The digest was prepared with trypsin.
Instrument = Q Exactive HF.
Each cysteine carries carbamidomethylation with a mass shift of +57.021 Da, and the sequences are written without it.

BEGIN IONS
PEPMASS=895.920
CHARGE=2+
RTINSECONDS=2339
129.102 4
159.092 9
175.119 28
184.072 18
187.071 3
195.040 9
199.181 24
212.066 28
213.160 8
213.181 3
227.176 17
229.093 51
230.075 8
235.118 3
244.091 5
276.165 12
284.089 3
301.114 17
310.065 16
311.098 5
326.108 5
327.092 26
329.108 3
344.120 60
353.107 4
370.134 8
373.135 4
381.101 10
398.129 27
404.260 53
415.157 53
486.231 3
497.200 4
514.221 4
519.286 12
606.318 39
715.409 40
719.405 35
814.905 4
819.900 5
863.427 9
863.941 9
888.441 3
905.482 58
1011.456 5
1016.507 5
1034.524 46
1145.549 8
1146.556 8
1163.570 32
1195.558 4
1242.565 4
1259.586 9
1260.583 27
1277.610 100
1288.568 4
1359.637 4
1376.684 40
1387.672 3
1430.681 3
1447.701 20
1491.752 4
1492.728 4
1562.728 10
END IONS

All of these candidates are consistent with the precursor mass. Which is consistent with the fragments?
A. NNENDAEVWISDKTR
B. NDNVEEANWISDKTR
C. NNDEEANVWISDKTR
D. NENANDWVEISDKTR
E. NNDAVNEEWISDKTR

Pick E, NNDAVNEEWISDKTR. Matched b and y ions by option: 9 for A, 10 for B, 11 for C, 7 for D and 17 for E.

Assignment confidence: 0.99
Peak labels: 175.12 -> y1 +R, 276.17 -> y2 +T, 404.26 -> y3 +K, 519.29 -> y4 +D, 606.32 -> y5 +S, 719.41 -> y6 +I, 905.48 -> y7 +W, 1034.52 -> y8 +E, 1163.57 -> y9 +E, 1277.61 -> y10 +N, 1376.68 -> y11 +V, 1447.70 -> y12 +A, 1562.73 -> y13 +D, 229.09 -> b2 +NN, 344.12 -> b3 +D, 415.16 -> b4 +A, 514.22 -> b5 +V, 1016.51 -> y8-H2O, 1145.55 -> y9-H2O, 1146.56 -> y9-NH3, 1259.59 -> y10-H2O, 1260.58 -> y10-NH3, 1359.64 -> y11-NH3, 1430.68 -> y12-NH3, 212.07 -> b2-NH3, 326.11 -> b3-H2O, 327.09 -> b3-NH3, 398.13 -> b4-NH3, 497.20 -> b5-NH3, 486.23 -> a5, 187.07 -> internal DA, 230.08 -> internal ND, 244.09 -> internal NE, 301.11 -> internal NDA, 373.14 -> internal NEE, 159.09 -> imm W